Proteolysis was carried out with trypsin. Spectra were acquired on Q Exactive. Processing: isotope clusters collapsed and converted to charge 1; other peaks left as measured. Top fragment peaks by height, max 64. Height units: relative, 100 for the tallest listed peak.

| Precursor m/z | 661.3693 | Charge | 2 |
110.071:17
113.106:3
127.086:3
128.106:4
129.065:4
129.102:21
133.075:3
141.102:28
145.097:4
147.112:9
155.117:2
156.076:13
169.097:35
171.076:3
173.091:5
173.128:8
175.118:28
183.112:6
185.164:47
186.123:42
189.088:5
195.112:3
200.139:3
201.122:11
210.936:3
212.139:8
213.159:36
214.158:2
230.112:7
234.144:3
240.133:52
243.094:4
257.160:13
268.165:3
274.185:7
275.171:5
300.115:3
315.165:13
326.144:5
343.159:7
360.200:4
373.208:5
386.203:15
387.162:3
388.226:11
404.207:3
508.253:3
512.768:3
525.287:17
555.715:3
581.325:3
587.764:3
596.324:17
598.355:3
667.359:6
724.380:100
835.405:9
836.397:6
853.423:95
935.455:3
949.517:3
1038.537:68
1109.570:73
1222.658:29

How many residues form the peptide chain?
The peptide is 12 residues long.

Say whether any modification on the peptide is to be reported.
Yes. Modification list: carbamidomethylation on K4.

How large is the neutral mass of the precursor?
The expression (m/z − 1.00728) × 2 evaluates to 1320.724 Da.

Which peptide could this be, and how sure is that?
VLAK[Carbamidomethyl]EGAAHNVR (confidence 90%)

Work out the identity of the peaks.
110.071	imm(H)
129.065	internal GA
175.118	y1
185.164	a2
213.159	b2
257.160	y2-NH3
274.185	y2
315.165	internal K[Carbamidomethyl]E
386.203	internal AK[Carbamidomethyl]E
388.226	y3
525.287	y4
581.325	b5-NH3
596.324	y5
598.355	b5
667.359	y6
724.380	y7
835.405	y8-H2O
836.397	y8-NH3
853.423	y8
1038.537	y9
1109.570	y10
1222.658	y11

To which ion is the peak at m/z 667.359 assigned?
At m/z 667.359: y6, corresponding to the last 6 residues (AAHNVR), charge 1+.

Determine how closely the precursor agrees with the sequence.
The expected m/z is 661.3704, making the error -1.7 ppm.

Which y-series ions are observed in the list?
y1, y2, y3, y4, y5, y6, y7, y8, y9, y10 and y11.